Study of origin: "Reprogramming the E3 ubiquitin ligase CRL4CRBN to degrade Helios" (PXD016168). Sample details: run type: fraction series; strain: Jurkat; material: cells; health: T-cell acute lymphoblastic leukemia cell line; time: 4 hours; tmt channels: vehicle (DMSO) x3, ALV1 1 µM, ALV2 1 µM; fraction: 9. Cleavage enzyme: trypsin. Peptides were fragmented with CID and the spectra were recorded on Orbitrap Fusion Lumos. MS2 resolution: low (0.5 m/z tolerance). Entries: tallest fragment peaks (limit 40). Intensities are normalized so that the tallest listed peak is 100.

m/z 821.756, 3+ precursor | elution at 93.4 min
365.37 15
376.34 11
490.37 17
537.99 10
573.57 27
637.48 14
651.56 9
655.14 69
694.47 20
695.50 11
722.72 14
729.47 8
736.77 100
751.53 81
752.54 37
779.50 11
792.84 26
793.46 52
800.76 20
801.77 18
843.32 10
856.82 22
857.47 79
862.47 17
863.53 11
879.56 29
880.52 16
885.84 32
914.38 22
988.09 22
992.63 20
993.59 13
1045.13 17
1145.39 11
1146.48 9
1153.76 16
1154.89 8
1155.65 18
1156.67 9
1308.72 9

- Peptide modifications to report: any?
  Yes, a TMT 6/10/11-plex tag on the N-terminus, carbamidomethylation on C6 and a TMT 6/10/11-plex tag on K17.

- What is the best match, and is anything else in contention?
  [TMT6plex]-LRDDGC[Carbamidomethyl]QAYYLQGGFNK[TMT6plex]
Confidence in the match: 99%
Other possibilities: none in contention

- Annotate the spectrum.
  b4 2+ 365.37; y1 376.34; y2 490.37; b7 2+ 537.99; b8 2+ 573.57; y3 637.48; b9 2+ 655.14; y4 694.47; b4 729.47; b10 2+ 736.77; y5 751.53; y5 iso1 752.54; b11 2+ 792.84; y6-NH3 862.47; y6-NH3 iso1 863.53; y6 879.56; y6 iso1 880.52; b13 2+ 885.84; b14 2+ 914.38; y7 992.63; y7 iso1 993.59; y8 1155.65; y8 iso1 1156.67; b9 1308.72

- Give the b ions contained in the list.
  b4, b7, b8, b9, b10, b11, b13 and b14.